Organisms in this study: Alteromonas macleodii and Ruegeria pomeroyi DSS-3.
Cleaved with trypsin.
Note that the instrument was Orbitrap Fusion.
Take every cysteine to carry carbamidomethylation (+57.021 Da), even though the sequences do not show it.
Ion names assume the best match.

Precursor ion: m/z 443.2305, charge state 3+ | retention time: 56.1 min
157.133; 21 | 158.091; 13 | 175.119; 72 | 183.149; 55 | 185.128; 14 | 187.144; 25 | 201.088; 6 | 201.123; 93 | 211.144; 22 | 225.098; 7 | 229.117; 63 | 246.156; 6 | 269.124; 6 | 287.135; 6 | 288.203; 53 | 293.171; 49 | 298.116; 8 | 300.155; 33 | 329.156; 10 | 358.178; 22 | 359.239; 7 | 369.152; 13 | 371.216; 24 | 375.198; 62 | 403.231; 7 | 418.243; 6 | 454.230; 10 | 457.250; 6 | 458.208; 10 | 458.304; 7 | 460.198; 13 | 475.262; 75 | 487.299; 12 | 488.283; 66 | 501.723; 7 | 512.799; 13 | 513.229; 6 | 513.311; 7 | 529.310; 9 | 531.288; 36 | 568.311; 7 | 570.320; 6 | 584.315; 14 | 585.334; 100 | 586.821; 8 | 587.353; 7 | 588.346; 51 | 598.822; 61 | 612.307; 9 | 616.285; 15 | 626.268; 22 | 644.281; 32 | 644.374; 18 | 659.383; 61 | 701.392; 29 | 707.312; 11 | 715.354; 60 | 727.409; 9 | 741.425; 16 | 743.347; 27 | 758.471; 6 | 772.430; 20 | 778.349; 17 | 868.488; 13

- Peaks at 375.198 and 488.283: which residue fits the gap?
  It works out to 113.085, which fits leucine or isoleucine (L/I) (residue mass 113.084).

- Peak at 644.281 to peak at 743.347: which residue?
  They sit 99.066 apart, and that matches valine (V) (residue mass 99.068).

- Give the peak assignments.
  158.09 y1-NH3, 175.12 y1, 287.14 y2-NH3, 293.17 y5 2+, 329.16 internal GDR, 375.20 y3, 460.20 b4, 488.28 y4, 512.80 y9 2+, 568.31 y5-NH3, 585.33 y5, 598.82 y11 2+, 616.29 a6, 626.27 b6-H2O, 644.28 b6, 715.35 a7, 743.35 b7, 868.49 y8

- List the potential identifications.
  #1 MGDRPSVPLAER (prob. 99%)

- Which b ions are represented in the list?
  b4, b6 and b7.